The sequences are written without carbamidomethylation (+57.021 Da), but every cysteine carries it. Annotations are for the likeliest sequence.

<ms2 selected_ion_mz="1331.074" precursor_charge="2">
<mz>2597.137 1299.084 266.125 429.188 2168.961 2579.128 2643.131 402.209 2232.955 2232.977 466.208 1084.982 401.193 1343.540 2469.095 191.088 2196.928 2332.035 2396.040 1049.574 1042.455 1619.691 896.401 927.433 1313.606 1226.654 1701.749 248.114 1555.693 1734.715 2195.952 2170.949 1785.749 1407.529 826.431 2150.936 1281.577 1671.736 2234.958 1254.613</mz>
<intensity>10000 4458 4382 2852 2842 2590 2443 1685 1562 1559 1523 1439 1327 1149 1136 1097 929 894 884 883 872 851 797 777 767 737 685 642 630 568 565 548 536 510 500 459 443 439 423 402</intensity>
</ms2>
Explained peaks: b3-H2O 248.114; b3 266.125; a4 401.193; y4-CH4SO 402.209; b4 429.188; y4 466.208; y9-CH4SO 896.401; b9 927.433; b10 1042.455; b12 1254.613; p-CH4SO²⁺ 1299.084; y13-CH4SO 1343.540; y13 1407.529; b15-NH3 1555.693; y15 1619.691; b16 1701.749; y16 1734.715; y17-CH4SO 1785.749; y21-CH4SO 2168.961; b21 2195.952; y21 2232.955; y22-CH4SO 2332.035; y22 2396.040; y23-CH4SO 2469.095
Peptide: GAHYPASKDDLVSCAEGNHADSGM(+15.99)R
Posterior probability: 90%
Modified residues: oxidation on M24
Elemental formula: C107H165N35O41S2
Calculated mass: 2660.1344 Da
Matched intensity: 56%
Backbone bonds with an ion: 7 of 24
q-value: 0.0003
Protein: DUF2795 domain-containing protein (SRIMR7_08380, A0ABY3YW40)
Protein's organism: Streptomyces rimosus
Residues the ladder does not order: G1-H3, P5-D9, L11-V12, S13-E16, G17-D21, S22-R25

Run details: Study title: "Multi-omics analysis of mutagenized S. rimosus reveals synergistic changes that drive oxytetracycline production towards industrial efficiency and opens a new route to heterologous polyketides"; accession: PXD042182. Sample: Streptomyces rimosus subsp. rimosus. Sample details: material: cells. The protease here was trypsin. These spectra were measured on Q Exactive HF. Where isotope peaks gave a fragment's charge, it was converted to its singly charged m/z.